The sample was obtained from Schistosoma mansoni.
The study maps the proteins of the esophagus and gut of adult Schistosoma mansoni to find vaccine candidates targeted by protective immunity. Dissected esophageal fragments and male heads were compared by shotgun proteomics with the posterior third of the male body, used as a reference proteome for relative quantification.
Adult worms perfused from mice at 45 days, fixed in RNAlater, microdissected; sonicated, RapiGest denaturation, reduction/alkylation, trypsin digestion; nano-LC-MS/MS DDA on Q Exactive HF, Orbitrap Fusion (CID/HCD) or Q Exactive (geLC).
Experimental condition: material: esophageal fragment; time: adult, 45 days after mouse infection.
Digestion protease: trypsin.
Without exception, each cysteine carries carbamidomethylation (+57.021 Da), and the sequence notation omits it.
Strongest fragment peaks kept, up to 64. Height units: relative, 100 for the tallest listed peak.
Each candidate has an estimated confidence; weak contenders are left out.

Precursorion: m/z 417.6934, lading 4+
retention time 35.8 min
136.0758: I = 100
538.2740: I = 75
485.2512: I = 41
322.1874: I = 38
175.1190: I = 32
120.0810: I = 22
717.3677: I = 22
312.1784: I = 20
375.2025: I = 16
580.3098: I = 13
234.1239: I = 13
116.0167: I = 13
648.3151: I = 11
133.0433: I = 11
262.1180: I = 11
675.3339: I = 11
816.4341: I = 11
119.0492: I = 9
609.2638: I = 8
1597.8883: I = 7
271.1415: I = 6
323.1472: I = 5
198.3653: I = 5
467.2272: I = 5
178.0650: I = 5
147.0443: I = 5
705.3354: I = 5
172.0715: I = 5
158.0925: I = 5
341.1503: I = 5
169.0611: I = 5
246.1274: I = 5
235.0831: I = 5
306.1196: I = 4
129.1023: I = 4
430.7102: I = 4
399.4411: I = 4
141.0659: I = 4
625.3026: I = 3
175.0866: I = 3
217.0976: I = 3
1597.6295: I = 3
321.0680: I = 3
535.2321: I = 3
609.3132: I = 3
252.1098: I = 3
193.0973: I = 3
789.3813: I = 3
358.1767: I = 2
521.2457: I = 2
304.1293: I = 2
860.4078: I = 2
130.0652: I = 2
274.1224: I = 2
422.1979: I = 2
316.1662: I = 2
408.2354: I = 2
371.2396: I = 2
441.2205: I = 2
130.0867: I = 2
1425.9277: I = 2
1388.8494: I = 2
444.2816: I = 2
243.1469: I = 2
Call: NFICCLANHPEHR 99%
Mods: only the fixed ones; Monoisotopic mass: 1666.7457 Da; Precursor error: -0.7 ppm; Intensity explained: 38%; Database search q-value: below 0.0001; Stretches of unproven order: N1-F2, C5-L6
Assigned peaks:
136.0758: I = 100 ?
538.2740: I = 75 y4
485.2512: I = 41 ?
322.1874: I = 38 ?
175.1190: I = 32 y1
120.0810: I = 22 F immonium
717.3677: I = 22 ?
312.1784: I = 20 y2
375.2025: I = 16 b3
580.3098: I = 13 ?
234.1239: I = 13 a2
116.0167: I = 13 ?
648.3151: I = 11 ?
133.0433: I = 11 C(cam) immonium
262.1180: I = 11 b2
675.3339: I = 11 y5
816.4341: I = 11 ?
119.0492: I = 9 ?
609.2638: I = 8 ?
1597.8883: I = 7 ?
271.1415: I = 6 ?
323.1472: I = 5 internal ANH
198.3653: I = 5 ?
467.2272: I = 5 ?
178.0650: I = 5 ?
147.0443: I = 5 ?
705.3354: I = 5 ?
172.0715: I = 5 ?
158.0925: I = 5 y1-NH3
341.1503: I = 5 ?
169.0611: I = 5 ?
246.1274: I = 5 ?
235.0831: I = 5 ?
306.1196: I = 4 ?
129.1023: I = 4 ?
430.7102: I = 4 y7(2+)
399.4411: I = 4 ?
141.0659: I = 4 ?
625.3026: I = 3 ?
175.0866: I = 3 ?
217.0976: I = 3 ?
1597.6295: I = 3 ?
321.0680: I = 3 ?
535.2321: I = 3 b4
609.3132: I = 3 ?
252.1098: I = 3 ?
193.0973: I = 3 ?
789.3813: I = 3 y6
358.1767: I = 2 b3-NH3
521.2457: I = 2 y4-NH3
304.1293: I = 2 ?
860.4078: I = 2 y7
130.0652: I = 2 ?
274.1224: I = 2 ?
422.1979: I = 2 y7-NH3(2+)
316.1662: I = 2 ?
408.2354: I = 2 ?
371.2396: I = 2 ?
441.2205: I = 2 y3
130.0867: I = 2 ?
1425.9277: I = 2 ?
1388.8494: I = 2 ?
444.2816: I = 2 ?
243.1469: I = 2 ?